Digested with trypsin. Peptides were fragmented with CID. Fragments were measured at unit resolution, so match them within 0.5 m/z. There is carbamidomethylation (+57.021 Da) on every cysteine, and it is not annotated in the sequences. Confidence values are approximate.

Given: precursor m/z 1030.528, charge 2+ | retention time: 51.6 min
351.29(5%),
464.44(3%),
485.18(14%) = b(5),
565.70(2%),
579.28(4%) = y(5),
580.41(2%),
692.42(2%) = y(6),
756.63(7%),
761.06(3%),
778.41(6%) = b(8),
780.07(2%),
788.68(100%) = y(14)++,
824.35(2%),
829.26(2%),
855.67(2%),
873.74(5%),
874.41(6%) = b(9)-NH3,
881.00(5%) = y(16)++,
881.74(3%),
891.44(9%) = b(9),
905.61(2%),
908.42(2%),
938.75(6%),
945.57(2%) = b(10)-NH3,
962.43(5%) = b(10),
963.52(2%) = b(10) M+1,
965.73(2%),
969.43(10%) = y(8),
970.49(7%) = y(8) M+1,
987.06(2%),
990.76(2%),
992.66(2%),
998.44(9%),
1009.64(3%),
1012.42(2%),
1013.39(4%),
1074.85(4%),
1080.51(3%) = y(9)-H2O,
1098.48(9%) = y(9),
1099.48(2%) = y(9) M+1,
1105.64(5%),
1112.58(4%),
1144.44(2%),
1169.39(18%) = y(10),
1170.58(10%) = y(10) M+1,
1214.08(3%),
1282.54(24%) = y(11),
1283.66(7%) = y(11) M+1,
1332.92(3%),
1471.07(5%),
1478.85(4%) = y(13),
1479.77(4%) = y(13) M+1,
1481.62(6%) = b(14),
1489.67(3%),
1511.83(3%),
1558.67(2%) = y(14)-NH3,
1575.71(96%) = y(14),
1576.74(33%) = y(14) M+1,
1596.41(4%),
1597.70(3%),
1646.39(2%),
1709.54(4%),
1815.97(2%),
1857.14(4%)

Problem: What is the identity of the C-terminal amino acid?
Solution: Lysine (K)

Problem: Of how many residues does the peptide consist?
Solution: Residues: 19.

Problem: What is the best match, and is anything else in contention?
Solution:
#1 AIDNAPPVLAENYLDIM[Oxidation]GK, almost certain, 99%

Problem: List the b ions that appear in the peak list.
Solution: b5, b8, b9, b10 and b14.

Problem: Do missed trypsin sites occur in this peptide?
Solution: None were missed.